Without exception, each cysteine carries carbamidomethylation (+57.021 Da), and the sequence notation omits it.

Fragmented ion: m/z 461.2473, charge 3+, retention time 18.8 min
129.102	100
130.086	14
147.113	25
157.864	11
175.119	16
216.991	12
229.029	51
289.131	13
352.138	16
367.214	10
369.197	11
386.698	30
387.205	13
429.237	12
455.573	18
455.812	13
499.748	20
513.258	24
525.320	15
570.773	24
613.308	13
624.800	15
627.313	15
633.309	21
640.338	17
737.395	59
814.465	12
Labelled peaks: 129.102 = y1-H2O; 130.086 = y1-NH3; 147.113 = y1; 369.197 = y6++; 455.573 = precursor-NH3+++; 513.258 = y8++; 525.320 = y4; 570.773 = y9++; 627.313 = y10++; 640.338 = y5; 737.395 = y6
Possible peptides:
1) KLDCKPDQHLK (prob. 99%)
Theoretical neutral mass: 1380.7184 Da; Precursor mass error: +1.2 ppm; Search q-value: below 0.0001

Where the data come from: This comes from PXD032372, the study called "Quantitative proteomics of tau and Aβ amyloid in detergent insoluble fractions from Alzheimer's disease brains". Sample: Homo sapiens. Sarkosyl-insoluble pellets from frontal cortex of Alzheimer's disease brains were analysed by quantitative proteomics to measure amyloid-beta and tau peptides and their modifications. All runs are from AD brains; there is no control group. Proteins were subjected to digestion with trypsin. The measurements used Orbitrap Eclipse as the mass spectrometer and HCD for fragmentation.